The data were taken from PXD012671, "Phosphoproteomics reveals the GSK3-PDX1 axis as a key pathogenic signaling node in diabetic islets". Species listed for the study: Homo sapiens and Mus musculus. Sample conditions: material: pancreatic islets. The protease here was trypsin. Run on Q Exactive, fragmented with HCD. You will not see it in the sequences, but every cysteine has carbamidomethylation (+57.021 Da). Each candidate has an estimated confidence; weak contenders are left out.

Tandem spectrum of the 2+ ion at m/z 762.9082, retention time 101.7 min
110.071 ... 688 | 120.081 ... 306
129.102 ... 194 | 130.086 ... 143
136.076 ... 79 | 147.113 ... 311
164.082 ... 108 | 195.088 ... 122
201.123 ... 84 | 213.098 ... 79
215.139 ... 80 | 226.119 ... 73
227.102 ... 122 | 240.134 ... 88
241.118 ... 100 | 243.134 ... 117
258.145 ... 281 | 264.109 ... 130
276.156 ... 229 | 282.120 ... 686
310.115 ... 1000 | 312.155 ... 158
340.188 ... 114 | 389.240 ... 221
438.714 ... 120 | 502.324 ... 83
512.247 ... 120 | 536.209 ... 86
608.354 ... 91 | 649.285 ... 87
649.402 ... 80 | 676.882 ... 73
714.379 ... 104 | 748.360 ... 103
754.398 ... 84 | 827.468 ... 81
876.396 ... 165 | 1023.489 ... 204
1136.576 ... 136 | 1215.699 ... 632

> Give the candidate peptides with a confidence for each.
N[Deamidated]GHPEIVQFLLEK
Probability correct: 95%

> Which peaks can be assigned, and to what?
310.115 [b3] | 110.071 [imm. H] | 282.120 [a3] | 1215.699 [y10] | 147.113 [y1] | 120.081 [imm. F] | 258.145 [y2-H2O] | 276.156 [y2] | 389.240 [y3] | 1023.489 [b9] | 129.102 [y1-H2O] | 130.086 [y1-NH3] | 1136.576 [b10] | 195.088 [internal GH] | 227.102 [internal PE] | 438.714 [b8++] | 512.247 [b9++] | 243.134 [internal EI] | 340.188 [internal PEI] | 714.379 [internal PEIVQF] | 748.360 [b7] | 608.354 [y10++] | 536.209 [b5] | 754.398 [precursor-NH3++] | 502.324 [y4] | 215.139 [internal EI-CO] | 676.882 [y11++]

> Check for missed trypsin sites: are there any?
None were missed.

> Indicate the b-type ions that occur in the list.
b3, b5, b7, b8, b9 and b10.

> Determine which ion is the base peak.
m/z 310.115: b3, the first 3 residues (NGH), charge 1+.